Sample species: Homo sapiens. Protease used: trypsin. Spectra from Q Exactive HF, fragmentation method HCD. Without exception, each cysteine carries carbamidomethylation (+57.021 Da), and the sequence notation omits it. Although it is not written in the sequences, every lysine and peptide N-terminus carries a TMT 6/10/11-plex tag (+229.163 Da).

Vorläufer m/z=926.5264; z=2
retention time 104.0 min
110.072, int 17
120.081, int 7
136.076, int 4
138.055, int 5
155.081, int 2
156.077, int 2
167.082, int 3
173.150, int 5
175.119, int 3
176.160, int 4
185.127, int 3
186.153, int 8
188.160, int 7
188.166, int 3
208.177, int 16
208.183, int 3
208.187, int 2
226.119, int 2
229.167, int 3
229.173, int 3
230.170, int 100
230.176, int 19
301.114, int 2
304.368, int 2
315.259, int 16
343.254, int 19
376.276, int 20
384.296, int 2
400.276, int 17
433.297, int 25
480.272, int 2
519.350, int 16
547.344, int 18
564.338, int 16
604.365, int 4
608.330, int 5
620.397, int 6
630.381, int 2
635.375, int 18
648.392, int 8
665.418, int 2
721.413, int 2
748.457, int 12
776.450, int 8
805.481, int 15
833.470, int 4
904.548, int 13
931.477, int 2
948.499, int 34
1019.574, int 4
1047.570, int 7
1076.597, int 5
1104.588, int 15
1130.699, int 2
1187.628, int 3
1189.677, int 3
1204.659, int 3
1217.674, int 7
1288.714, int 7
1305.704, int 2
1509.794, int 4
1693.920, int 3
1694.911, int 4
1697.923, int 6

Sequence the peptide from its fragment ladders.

The precursor has m/z 926.5264 and charge 2+, which gives a neutral mass of 1851.038 Da.

We read the y series from the C-terminus, starting from water plus a proton (19.018):
y1 376.276: +357.258 = K(+229.16)
y2 433.297: +57.021 = G
y3 564.338: +131.041 = M
y4 635.375: +71.037 = A
y5 748.457: +113.082 = L/I
y6 805.481: +57.024 = G
y7 904.548: +99.067 = V
y8 1019.574: +115.026 = D
y9 1076.597: +57.023 = G
y10 1204.659: +128.062 = Q
y11 1305.704: +101.045 = T
y13 1509.794: +204.090 = a gap (could be F + G, in either order)
From the last y ion to the whole peptide (MH+): 342.25 = L/I with the terminal +229.16

b ions: N-terminus first, starting mass one proton (1.007):
b1 343.254: +342.247 = L/I with the terminal +229.16
b2 400.276: +57.022 = G
b3 547.344: +147.068 = F
b4 648.392: +101.048 = T
b5 776.450: +128.058 = Q
b6 833.470: +57.020 = G
b7 948.499: +115.029 = D
b8 1047.570: +99.071 = V
b9 1104.588: +57.018 = G
b10 1217.674: +113.086 = L/I
b11 1288.714: +71.040 = A
The whole peptide (MH+ - H2O) lies 545.32 above the last b ion, matching an unresolved gap

The spectrum is assigned to LGFTQGDVGLAMGK, calculated mass 1851.033 Da. The masses do not tell L from I, so that choice is not read from the ladders.

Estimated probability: 99%
Fragment matches: imm. F (120.081), int. LA (185.127), tag ion (230.170), int. QGD (301.114), a(1) (315.259), b(1) (343.254), y(1) (376.276), b(2) (400.276), y(2) (433.297), a(3) (519.350), b(3) (547.344), y(3) (564.338), a(4) (620.397), b(4)-H2O (630.381), y(4) (635.375), b(4) (648.392), y(5) (748.457), b(5) (776.450), y(6) (805.481), b(6) (833.470), y(7) (904.548), b(7)-NH3 (931.477), b(7) (948.499), y(8) (1019.574), b(8) (1047.570), y(9) (1076.597), b(9) (1104.588), y(10)-NH3 (1187.628), a(10) (1189.677), y(10) (1204.659), b(10) (1217.674), b(11) (1288.714), y(11) (1305.704), y(13) (1509.794)